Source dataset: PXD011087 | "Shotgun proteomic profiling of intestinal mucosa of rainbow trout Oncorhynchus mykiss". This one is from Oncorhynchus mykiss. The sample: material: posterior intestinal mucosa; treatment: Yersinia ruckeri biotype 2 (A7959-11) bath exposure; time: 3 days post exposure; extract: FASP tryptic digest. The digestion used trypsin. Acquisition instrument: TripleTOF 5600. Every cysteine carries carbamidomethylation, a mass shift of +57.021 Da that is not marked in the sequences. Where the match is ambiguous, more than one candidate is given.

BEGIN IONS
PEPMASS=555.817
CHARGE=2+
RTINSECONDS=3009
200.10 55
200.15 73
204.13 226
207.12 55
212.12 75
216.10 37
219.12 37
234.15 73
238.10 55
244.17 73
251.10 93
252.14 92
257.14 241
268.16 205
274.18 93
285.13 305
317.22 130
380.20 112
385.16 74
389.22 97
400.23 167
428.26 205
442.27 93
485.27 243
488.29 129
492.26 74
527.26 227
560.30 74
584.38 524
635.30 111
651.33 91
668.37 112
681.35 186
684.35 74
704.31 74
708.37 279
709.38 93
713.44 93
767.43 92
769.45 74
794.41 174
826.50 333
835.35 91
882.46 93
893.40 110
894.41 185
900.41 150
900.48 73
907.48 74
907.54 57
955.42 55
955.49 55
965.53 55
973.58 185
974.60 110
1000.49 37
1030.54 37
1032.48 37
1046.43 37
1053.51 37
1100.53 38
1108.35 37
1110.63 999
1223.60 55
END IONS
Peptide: HFLEPGILGK - high, 99%
PTMs: none
Calculated monoisotopic mass: 1109.6233 Da
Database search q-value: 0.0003
Residues whose order the peaks leave open: L3-E4, G9-K10
Identified fragments: {"y2": 204.13, "y3": 317.22, "y5(2+)": 244.17, "y6": 584.38, "y8": 826.50, "y9": 973.58, "b2": 285.13, "b4": 527.26, "b6": 681.35, "b7": 794.41, "b3-H2O": 380.20, "a2": 257.14, "precursor": 1110.63, "int. PGI": 268.16}